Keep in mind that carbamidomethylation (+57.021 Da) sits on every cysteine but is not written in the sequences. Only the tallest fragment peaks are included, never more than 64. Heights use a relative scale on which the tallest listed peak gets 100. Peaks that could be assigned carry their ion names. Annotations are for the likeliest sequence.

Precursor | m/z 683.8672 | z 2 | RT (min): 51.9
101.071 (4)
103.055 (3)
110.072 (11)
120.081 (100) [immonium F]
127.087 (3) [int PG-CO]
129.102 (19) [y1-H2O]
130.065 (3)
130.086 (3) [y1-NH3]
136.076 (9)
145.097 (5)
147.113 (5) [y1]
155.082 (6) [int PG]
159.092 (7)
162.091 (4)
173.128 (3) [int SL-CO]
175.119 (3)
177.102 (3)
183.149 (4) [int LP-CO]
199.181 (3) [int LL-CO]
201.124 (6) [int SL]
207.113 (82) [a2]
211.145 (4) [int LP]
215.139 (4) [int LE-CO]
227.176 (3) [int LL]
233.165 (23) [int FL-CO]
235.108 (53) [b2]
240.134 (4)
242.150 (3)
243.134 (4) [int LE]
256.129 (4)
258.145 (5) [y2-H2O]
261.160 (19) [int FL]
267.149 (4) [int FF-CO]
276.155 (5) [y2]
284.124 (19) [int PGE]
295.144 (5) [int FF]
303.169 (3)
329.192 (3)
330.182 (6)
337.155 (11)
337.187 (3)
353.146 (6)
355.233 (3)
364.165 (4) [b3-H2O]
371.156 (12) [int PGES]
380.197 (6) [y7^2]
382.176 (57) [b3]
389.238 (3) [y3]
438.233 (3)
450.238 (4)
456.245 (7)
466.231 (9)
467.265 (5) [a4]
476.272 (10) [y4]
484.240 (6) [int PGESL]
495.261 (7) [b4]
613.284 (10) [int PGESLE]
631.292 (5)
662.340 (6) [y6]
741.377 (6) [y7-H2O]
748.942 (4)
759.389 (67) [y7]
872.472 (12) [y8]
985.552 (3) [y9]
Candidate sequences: {"SFFLLPGESLEK": "secure"}
Elemental formula: C65H99N13O19 | Calculated monoisotopic mass: 1365.7180 Da | Share of listed intensity explained: 82% | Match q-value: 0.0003 | Residues the ladder does not order: S1-F2, G7-E8

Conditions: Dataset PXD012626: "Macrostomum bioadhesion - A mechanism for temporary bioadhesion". Biological source: Macrostomum lignano. The sample: strain: DV1. Protein cleavage by trypsin. The spectra come from Q Exactive, and fragmentation was by HCD.